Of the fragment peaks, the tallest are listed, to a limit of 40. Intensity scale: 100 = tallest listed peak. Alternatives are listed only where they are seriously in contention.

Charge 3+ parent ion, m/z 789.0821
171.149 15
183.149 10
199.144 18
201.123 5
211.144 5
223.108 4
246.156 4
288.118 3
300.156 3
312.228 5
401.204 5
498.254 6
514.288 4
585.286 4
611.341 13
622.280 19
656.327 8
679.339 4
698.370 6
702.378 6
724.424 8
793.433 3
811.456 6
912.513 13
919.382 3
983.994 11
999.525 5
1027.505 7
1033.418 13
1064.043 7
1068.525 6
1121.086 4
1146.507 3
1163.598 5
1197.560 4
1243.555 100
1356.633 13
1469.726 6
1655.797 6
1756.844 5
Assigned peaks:
ion	m/z
y7	919.38
y8	1033.42
y9	1146.51
y10	1243.56
y10++	622.28
y11	1356.63
y12	1469.73
y14	1655.80
y15	1756.84
y17++	983.99
y18++	1027.51
b2	199.14
b3	312.23
a2	171.15
int PI-CO	183.15
int IS	201.12
int PI	211.14
int TGE	288.12
int GEL	300.16
int ITGE	401.20
int PITGE	498.25
int PITGEL	611.34
ID: VVISPITGELIPINEMSEHMR
Conf.: near certain, 99%
Elemental formula: C103H173N27O32S2
Monoisotopic mass: 2364.2181 Da
Precursor error: +2.7 ppm
Share of listed intensity explained: 73%
Bonds covered: 11 of 20
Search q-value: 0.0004

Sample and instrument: Origin (species): Arabidopsis thaliana. Proteolysis: trypsin.